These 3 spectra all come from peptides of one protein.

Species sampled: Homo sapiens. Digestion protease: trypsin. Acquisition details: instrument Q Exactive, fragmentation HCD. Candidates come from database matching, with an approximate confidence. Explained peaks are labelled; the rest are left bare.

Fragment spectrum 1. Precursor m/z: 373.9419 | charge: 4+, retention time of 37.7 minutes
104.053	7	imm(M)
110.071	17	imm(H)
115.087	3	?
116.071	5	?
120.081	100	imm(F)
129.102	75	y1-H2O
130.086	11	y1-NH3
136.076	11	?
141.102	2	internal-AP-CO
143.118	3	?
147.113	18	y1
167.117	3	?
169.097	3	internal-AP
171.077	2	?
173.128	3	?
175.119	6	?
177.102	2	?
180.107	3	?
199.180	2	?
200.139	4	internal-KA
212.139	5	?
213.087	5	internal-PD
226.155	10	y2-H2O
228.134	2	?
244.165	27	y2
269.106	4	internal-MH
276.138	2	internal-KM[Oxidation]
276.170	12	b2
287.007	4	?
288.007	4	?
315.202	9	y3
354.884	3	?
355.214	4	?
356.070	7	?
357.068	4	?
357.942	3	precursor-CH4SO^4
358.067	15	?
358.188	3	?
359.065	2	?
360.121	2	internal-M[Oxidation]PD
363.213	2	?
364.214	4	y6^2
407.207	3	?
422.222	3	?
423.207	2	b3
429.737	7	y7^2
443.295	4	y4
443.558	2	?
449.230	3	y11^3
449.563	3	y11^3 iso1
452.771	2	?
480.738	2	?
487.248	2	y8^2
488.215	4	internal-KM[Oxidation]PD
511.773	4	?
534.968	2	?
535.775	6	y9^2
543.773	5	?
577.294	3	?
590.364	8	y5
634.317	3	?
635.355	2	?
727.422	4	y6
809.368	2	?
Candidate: FKM[Oxidation]PDMHFKAPK
Match probability: 0.98
Other contenders: n/a

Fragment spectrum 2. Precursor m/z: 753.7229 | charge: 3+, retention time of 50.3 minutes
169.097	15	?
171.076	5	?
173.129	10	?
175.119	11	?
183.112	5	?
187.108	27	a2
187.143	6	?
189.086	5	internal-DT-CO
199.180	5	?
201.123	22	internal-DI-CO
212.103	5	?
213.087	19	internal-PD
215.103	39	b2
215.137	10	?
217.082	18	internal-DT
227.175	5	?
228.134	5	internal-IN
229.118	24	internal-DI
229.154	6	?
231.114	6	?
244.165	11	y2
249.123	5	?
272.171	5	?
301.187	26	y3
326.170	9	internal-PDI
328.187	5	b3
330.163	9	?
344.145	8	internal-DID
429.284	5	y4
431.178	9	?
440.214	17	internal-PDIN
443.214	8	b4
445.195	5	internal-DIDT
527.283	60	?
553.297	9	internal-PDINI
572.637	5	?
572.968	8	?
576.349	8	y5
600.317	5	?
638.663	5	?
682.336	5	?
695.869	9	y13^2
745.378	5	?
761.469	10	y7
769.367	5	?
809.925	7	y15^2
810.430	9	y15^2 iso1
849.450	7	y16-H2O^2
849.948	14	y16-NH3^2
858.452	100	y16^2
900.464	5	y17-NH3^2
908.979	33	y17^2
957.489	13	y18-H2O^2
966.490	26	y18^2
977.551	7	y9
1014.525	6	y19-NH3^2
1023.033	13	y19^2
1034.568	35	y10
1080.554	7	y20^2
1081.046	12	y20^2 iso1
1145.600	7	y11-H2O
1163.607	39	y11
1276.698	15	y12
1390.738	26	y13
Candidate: VDIDTPDINIEGSEGKFKGPK
Match probability: 0.99
Other contenders: n/a

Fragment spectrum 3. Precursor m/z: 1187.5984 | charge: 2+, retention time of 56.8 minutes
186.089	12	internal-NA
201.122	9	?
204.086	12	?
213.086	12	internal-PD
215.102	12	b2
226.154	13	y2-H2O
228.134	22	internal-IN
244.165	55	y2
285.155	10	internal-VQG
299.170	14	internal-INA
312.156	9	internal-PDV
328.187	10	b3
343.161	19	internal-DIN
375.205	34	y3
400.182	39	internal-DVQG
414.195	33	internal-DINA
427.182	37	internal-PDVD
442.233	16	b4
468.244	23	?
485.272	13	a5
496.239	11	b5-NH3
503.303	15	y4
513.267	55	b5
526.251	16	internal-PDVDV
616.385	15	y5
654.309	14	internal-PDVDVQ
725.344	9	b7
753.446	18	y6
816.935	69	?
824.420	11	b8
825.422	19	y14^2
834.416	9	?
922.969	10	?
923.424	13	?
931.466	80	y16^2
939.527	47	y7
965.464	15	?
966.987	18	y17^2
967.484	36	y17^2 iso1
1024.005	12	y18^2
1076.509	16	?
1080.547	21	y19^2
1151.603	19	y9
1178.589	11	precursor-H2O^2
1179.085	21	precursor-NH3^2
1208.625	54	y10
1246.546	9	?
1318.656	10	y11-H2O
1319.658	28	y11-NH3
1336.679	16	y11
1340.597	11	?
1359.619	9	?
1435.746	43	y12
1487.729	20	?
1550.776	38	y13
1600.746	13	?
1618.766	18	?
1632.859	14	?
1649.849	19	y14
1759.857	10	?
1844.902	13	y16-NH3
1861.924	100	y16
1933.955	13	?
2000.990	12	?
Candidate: VDINAPDVDVQGPDWHLKMPK
Match probability: 0.99
Other contenders: n/a

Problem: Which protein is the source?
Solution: Neuroblast differentiation-associated protein AHNAK (AHNAK, Q09666).